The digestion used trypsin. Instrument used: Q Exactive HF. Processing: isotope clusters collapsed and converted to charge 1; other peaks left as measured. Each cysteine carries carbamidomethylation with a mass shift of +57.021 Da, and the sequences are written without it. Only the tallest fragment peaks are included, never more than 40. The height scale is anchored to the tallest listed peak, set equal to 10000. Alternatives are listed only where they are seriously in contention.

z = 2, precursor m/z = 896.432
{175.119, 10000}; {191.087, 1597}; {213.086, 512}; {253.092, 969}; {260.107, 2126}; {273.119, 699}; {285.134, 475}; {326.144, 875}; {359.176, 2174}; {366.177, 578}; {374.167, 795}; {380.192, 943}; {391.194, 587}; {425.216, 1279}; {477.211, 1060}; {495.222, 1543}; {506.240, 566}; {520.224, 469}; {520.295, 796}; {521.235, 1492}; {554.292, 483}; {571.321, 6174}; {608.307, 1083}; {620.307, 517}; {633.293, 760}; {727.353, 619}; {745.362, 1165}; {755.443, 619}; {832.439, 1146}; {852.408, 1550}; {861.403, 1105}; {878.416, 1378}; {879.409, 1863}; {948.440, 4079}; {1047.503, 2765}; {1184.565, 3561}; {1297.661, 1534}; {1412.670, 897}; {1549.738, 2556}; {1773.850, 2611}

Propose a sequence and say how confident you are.
EIHDLHVSVEAENGSR [almost certain]

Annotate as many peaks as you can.
175.119: y1 | 948.440: y9 | 1184.565: y11 | 1047.503: y10 | 1549.738: y14 | 495.222: b4 | 1297.661: y12 | 745.362: b6 | 861.403: y8 | 608.307: b5 | 477.211: b4-H2O | 253.092: int HD | 380.192: b3 | 1412.670: y13 | 633.293: y6 | 727.353: b6-H2O | 366.177: int IHD